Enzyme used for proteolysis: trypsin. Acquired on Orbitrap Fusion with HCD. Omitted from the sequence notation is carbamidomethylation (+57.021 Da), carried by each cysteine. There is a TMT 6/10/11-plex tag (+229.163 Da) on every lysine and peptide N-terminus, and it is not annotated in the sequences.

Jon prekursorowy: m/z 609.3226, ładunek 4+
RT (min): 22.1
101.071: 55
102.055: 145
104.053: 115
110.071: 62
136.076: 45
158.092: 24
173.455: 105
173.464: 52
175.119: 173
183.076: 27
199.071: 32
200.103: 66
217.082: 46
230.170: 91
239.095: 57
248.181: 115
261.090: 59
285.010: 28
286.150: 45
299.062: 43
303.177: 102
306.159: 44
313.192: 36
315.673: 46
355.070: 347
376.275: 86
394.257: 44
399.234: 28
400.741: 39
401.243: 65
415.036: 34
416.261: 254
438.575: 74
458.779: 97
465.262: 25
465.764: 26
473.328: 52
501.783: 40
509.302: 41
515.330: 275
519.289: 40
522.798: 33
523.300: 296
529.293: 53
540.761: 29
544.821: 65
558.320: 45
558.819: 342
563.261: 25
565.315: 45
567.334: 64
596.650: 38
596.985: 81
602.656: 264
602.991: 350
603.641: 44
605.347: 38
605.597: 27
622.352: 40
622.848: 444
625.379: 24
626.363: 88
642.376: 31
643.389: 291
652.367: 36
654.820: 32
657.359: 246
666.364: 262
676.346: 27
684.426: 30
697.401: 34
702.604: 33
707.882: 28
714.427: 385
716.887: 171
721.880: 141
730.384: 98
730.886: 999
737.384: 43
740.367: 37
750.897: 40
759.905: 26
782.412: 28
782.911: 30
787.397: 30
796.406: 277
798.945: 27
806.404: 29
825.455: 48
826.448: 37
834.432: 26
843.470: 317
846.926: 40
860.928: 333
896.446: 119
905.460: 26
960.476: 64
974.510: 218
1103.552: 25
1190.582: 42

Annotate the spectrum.
175.12 [y1 +R]; 303.18 [y2 +Q]; 416.26 [y3 +L]; 515.33 [y4 +V]; 643.39 [y5 +Q]; 714.43 [y6 +A]; 843.47 [y7 +E]; 974.51 [y8 +M]; 1103.55 [y9 +E]; 1190.58 [y10 +S]; 394.26 [b3²⁺ +AEK]; 458.78 [b4²⁺ +E]; 523.30 [b5²⁺ +E]; 558.82 [b6²⁺ +A]; 622.85 [b7²⁺ +Q]; 666.36 [b8²⁺ +S]; 730.89 [b9²⁺ +E]; 796.41 [b10²⁺ +M]; 860.93 [b11²⁺ +E]; 896.45 [b12²⁺ +A]; 960.48 [b13²⁺ +Q]; 158.09 [y1-NH3]; 286.15 [y2-NH3]; 399.23 [y3-NH3]; 626.36 [y5-NH3]; 697.40 [y6-NH3]; 825.46 [y7-H2O]; 826.45 [y7-NH3]; 657.36 [b8-H2O²⁺]; 721.88 [b9-H2O²⁺]; 787.40 [b10-H2O²⁺]; 199.07 [int(SE-H2O)]; 200.10 [int(AQ)]; 217.08 [int(SE)]; 261.09 [int(EM)]; 101.07 [Imm-Q]; 102.06 [Imm-E]; 104.05 [Imm-M]; 230.17 [tag ion]

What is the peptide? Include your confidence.
AEKEEAQSEMEAQVLQR [0.99]

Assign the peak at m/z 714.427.
The peak at m/z 714.427 is y6: the last 6 residues (AQVLQR), charge 1+.

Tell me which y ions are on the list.
y1, y2, y3, y4, y5, y6, y7, y8, y9 and y10.

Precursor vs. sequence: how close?
The error is +1.5 ppm relative to the theoretical m/z of 609.3217.

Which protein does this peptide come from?
Outer dynein arm-docking complex subunit 1 (ODAD1, Q96M63), residues 199 to 215.